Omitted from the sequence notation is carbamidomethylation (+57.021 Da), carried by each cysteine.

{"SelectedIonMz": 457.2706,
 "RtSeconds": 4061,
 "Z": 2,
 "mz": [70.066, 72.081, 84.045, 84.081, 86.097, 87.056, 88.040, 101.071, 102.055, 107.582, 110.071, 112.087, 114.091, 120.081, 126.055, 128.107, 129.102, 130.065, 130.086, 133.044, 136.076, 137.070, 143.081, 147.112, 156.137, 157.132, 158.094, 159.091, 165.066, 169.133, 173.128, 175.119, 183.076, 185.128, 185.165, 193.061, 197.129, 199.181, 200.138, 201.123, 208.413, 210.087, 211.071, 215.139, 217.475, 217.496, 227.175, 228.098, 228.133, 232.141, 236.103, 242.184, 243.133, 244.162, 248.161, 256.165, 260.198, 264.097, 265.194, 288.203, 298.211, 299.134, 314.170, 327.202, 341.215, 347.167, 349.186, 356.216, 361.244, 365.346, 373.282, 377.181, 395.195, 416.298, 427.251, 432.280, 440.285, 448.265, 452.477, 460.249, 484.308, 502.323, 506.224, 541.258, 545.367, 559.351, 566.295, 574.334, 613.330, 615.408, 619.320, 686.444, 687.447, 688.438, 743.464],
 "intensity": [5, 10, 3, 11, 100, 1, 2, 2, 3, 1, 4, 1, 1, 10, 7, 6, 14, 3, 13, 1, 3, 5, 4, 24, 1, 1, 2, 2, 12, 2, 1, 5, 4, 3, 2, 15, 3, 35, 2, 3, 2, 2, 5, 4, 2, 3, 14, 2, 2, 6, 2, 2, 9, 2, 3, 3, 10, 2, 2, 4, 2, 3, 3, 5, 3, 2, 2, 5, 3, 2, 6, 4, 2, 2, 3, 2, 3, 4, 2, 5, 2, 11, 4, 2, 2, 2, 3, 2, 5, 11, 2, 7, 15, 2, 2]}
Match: [Acetyl]-QGALELIK 0.90
Modified residues: acetylation on the N-terminus
Elemental formula: C41H72N10O13
Explained intensity: 47%
Bonds covered: 7 of 7
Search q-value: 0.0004
Source protein: Complement C3 (C3, P01024)
Location: 1043-1050
Protein's organism: Homo sapiens
Precursor neutral mass: 912.527 Da
Order not fixed by the main ion series: none
Peak annotations:
147.112 → y1
260.198 → y2
373.282 → y3
502.323 → y4
615.408 → y5
686.444 → y6
743.464 → y7
228.098 → b2
299.134 → b3
541.258 → b5
129.102 → y1-H2O
130.086 → y1-NH3
242.184 → y2-H2O
484.308 → y4-H2O
210.087 → b2-H2O
211.071 → b2-NH3
395.195 → b4-NH3
143.081 → a1
448.265 → precursor-H2O 2+
314.170 → int. ALE
356.216 → int. LEL
427.251 → int. ALEL
84.045 → E-H2O immonium
84.081 → K-NH3 immonium
86.097 → L/I immonium
101.071 → Q immonium
102.055 → E immonium

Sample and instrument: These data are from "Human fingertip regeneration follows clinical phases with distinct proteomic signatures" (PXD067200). organism=Homo sapiens. Digestion protease: trypsin. Spectrometer: Q Exactive HF.